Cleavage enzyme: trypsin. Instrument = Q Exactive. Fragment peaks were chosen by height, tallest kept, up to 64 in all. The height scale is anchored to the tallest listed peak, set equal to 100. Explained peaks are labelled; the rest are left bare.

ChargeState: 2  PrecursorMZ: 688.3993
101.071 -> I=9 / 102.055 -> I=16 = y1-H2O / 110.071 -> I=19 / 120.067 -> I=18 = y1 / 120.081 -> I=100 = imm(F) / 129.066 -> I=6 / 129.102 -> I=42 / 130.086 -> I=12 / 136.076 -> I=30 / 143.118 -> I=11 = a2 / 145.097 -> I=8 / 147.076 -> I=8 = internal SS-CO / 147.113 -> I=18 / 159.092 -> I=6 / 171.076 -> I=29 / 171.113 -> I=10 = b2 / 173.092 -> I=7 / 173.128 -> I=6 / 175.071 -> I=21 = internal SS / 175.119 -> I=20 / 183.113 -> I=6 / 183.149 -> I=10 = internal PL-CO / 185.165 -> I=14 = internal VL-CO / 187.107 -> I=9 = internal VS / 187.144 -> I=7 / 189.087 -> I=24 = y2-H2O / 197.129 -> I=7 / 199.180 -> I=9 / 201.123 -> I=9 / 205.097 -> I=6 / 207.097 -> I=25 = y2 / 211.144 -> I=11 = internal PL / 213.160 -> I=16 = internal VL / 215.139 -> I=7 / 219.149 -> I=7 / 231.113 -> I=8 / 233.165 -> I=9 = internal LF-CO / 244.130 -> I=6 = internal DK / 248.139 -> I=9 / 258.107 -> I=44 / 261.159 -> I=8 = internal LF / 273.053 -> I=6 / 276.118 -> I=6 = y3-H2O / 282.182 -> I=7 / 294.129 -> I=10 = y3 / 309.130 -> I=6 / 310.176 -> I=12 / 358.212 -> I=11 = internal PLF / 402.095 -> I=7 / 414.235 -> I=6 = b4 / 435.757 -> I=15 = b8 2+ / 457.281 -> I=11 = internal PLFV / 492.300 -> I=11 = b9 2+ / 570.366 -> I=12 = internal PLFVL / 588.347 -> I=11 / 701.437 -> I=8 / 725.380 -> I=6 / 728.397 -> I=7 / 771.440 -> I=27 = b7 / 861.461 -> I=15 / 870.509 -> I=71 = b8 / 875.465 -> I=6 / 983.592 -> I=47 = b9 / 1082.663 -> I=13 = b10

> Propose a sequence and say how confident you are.
LGDKPLFVLVSST (90%)

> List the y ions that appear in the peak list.
y1, y2 and y3.